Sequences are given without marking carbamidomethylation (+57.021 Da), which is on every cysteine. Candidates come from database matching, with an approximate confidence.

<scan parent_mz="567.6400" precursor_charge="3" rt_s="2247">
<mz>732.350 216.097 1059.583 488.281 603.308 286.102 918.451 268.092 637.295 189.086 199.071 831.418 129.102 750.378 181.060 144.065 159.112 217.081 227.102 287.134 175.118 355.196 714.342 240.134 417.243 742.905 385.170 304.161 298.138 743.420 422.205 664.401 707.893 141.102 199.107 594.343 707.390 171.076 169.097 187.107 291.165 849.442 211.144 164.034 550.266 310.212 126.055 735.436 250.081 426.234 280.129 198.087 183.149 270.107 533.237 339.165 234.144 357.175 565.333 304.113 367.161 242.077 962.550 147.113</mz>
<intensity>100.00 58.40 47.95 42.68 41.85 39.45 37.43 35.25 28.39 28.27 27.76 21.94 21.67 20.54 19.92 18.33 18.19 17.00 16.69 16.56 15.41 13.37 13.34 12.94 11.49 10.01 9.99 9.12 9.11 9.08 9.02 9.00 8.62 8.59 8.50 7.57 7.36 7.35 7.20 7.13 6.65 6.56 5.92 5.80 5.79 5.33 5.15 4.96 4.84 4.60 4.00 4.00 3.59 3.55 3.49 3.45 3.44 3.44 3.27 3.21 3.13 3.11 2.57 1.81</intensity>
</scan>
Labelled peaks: 147.11 -> y1, 234.14 -> y2, 291.17 -> y3, 422.21 -> y4, 550.27 -> y5, 637.30 -> y6, 750.38 -> y7, 849.44 -> y8, 1059.58 -> y10, 594.34 -> y11++, 707.39 -> y13++, 742.91 -> y14++, 216.10 -> b2, 287.13 -> b3, 426.23 -> b8++, 129.10 -> y1-H2O, 533.24 -> y5-NH3, 198.09 -> b2-H2O, 199.07 -> b2-NH3, 270.11 -> b3-NH3, 367.16 -> b4-NH3, 280.13 -> int. APE-H2O, 298.14 -> int. APE, 310.21 -> int. PLV, 355.20 -> int. PEK, 565.33 -> int. PEKPL, 664.40 -> int. PEKPLV, 707.89 -> y13++ iso1
Top candidate: SQAPEKPLVISQMGSK with an M+1 precursor
ID confidence: 0.90
PTMs: none; Bonds covered: 12 of 15; From protein: RNA exonuclease 4 (REXO4, Q9GZR2); Location: 82-97; Species: Homo sapiens

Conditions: The material is from Homo sapiens. The sample was digested using trypsin. The fragmentation method was HCD.